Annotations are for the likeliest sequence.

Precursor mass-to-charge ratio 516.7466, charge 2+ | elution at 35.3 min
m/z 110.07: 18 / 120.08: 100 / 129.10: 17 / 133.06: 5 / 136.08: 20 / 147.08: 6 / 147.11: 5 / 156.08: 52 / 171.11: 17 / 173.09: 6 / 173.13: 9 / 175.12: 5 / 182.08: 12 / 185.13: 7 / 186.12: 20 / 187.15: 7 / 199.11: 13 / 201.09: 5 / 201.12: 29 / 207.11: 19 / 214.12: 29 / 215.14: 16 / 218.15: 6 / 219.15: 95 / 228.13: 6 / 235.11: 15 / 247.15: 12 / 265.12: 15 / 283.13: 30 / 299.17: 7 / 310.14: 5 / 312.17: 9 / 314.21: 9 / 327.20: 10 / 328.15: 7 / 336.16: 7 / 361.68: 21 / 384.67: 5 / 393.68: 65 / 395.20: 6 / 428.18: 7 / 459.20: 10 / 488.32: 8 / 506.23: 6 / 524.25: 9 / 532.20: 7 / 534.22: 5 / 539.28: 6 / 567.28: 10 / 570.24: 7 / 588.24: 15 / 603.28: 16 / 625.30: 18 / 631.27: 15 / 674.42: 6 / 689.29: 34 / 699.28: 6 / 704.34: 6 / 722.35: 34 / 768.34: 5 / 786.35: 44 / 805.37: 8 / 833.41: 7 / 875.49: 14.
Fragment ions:
y1 +H: 156.08
y3 +GV: 312.17
y4 +M(+15.99): 459.20
y5 +E: 588.24
y6 +T: 689.29
y7 +P: 786.35
y7^2: 393.68
b2 +FV: 247.15
y4-CH4SO: 395.20
y5-CH4SO: 524.25
y5-H2O: 570.24
y6-CH4SO: 625.30
y7-CH4SO: 722.35
y7-H2O: 768.34
y7-CH4SO^2: 361.68
y7-H2O^2: 384.67
a2: 219.15
internal-PT-CO: 171.11
internal-PT: 199.11
internal-PTE-H2O: 310.14
internal-PTE: 328.15
internal-PTEM(+15.99)G: 532.20
internal-PTEM(+15.99)GV: 631.27
imm H: 110.07
imm F: 120.08
Best hit: FVPTEM(+15.99)GVH (0.99)
Mods: oxidation on M6; Elemental formula: C46H69N11O14S; Calculated monoisotopic mass: 1031.4746 Da; Mass error: +3.9 ppm; Explained intensity: 59%; Bond coverage: 6 of 8; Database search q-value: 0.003; Protein: Filamin-A isoform X1 (flna, A0A8M3AYA1); Peptide ends: one end was not made by the enzyme; Order taken from the database: F1-V2, G7-V8

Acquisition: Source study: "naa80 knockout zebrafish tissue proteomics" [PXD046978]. Sample origin: Danio rerio. Zebrafish carrying CRISPR knockout alleles of naa80, the actin N-terminal acetyltransferase, were used to test whether Naa80 acetylates actins in vivo. Skeletal muscle, heart and gut from wild-type, heterozygous and homozygous (two allele) adult fish were analysed by shotgun proteomics to read actin N-terminal acetylation status. Sample details: material: gut; genotype: wild type. Peptides were generated by digestion with trypsin. Fragment spectra were generated by HCD and measured on Orbitrap Exploris 480.